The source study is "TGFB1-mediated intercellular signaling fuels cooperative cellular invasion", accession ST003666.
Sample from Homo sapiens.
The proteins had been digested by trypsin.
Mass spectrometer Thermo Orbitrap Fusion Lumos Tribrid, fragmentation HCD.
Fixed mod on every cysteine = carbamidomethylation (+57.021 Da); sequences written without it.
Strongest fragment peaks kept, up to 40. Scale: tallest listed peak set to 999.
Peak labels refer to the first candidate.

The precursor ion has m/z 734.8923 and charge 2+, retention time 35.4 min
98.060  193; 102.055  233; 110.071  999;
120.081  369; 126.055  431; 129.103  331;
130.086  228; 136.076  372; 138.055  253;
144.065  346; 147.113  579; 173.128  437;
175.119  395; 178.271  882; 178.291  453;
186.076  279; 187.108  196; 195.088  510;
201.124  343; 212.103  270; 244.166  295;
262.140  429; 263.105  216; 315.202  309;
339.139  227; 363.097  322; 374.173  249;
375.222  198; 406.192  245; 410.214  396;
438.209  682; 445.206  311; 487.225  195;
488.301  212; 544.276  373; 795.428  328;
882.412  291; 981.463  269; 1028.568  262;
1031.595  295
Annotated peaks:
  147.113 y1
  262.140 y2
  375.222 y3
  488.301 y4
  1031.595 y9
  195.088 b2
  339.139 b4
  438.209 b5
  406.192 b8^2+
  882.412 b9
  981.463 b10
  129.103 y1-H2O
  130.086 y1-NH3
  410.214 a5
  374.173 int PFE
  445.206 int PFEA
  544.276 int PFEAV
  102.055 imm E
  110.071 imm H
  120.081 imm F
Best hit: HGSGVPFEAVILDK
P(correct): 0.99
Elemental formula: C67H105N17O20; Bonds covered: 9 of 13; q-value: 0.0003; Cleavage: one end was not made by the enzyme